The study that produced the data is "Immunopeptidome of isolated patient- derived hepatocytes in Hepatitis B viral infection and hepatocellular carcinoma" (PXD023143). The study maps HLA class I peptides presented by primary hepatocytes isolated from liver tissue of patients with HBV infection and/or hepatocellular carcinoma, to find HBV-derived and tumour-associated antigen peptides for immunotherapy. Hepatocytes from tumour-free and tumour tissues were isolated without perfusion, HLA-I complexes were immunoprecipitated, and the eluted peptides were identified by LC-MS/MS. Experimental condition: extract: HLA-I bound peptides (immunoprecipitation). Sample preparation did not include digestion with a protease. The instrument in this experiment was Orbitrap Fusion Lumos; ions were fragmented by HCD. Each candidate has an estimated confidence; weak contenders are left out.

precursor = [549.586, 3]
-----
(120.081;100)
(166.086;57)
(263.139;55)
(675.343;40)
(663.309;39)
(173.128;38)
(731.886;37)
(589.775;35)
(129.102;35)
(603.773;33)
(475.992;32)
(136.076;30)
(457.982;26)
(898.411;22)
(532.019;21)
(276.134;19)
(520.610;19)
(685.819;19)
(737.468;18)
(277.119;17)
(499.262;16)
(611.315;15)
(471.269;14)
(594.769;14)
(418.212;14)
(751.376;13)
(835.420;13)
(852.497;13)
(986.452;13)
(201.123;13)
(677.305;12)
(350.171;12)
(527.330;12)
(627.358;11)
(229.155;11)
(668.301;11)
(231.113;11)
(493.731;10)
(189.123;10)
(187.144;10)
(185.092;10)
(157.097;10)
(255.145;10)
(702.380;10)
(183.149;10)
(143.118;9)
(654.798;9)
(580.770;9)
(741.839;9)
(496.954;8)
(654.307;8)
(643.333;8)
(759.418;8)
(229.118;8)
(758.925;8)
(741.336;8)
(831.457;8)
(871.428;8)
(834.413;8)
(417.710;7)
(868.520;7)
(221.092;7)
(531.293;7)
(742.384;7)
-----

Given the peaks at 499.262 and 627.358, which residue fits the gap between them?
With a residue mass of 128.095, lysine (K) matches the gap of 128.096.

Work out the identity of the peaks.
166.086,y1 +F
499.262,b5
627.358,b6 +K
742.384,b7 +D
871.428,b8 +E
986.452,b9 +D
493.731,b9 2+
603.773,b11 2+ +GY
677.305,b12 2+ +F
741.336,b13 2+ +Q
276.134,y2-H2O
277.119,y2-NH3
594.769,b11-H2O 2+
668.301,b12-H2O 2+
471.269,a5
120.081,imm F
136.076,imm Y
741.839,b13 2+ iso1

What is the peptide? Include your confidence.
GDRGIKDEDGYFQF - confident

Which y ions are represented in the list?
y1.